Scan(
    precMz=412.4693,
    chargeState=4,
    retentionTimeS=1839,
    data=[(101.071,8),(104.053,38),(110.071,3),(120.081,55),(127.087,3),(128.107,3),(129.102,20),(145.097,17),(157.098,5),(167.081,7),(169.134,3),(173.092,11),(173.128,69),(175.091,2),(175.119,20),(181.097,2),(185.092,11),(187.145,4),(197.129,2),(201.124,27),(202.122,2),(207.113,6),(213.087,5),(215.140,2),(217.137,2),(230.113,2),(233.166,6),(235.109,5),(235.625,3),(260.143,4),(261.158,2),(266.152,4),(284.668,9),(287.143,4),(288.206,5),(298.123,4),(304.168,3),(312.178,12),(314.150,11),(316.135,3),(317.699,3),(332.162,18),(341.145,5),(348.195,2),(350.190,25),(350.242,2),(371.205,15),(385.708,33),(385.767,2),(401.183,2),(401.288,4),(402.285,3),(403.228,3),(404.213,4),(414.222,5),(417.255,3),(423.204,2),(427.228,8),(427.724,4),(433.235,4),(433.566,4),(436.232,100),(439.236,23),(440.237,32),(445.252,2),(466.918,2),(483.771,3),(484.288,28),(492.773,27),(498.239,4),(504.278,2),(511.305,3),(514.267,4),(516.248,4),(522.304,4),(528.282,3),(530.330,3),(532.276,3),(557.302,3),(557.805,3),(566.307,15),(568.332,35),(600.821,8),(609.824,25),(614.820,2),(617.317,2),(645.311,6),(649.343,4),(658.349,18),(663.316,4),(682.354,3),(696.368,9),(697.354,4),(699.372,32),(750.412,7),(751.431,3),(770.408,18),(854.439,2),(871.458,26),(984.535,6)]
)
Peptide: SLMPSFITAMKQHR - firm
Modifications: none
Elemental formula: C72H119N21O19S2
Precursor error: +2.9 ppm
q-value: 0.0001
Source protein: Catalase (Amuc_2070, B2UPA8)
Protein positions: 725-738
Protein's organism: Akkermansia muciniphila
Neutral mass: 1645.848 Da
Peak identities: 101.071 imm(Q); 104.053 imm(M); 110.071 imm(H); 120.081 imm(F); 145.097 internal-TA-28; 157.098 internal-PS-28; 167.081 internal-PS-18; 173.092 internal-TA; 173.128 a2; 175.119 y1; 185.092 internal-PS; 187.145 internal-IT-28; 197.129 internal-IT-18; 201.124 b2; 207.113 internal-SF-28; 215.140 internal-IT; 233.166 internal-FI-28; 235.109 internal-SF; 260.143 internal-MK; 261.158 internal-FI; 284.668 y4(2+); 298.123 internal-MPS-18; 304.168 a3; 312.178 y2; 314.150 b3-18; 316.135 internal-MPS; 332.162 b3; 350.190 y5(2+); 385.708 y6(2+); 427.228 y7-18(2+); 436.232 y7(2+); 439.236 y11(3+); 440.237 y3; 483.771 y8-18(2+); 492.773 y8(2+); 498.239 b5-18; 516.248 b5; 557.302 y9-18(2+); 557.805 y9-18(2+) isotope; 566.307 y9(2+); 568.332 y4; 600.821 y10-18(2+); 609.824 y10(2+); 645.311 b6-18; 649.343 y11-18(2+); 658.349 y11(2+); 663.316 b6; 699.372 y5; 770.408 y6; 871.458 y7; 984.535 y8

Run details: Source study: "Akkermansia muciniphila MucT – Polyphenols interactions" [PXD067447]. The sample material stems from Akkermansia muciniphila ATCC BAA-835. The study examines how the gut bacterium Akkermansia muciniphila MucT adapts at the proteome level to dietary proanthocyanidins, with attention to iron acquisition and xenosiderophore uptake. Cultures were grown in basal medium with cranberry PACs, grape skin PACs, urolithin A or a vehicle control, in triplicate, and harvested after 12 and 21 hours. The sample: strain: MucT (ATCC BAA-835); material: cells; medium: basal medium; treatment: vehicle control; time: 12 h. Protease: trypsin. Mass spectrometer Orbitrap Exploris 480, fragmentation HCD.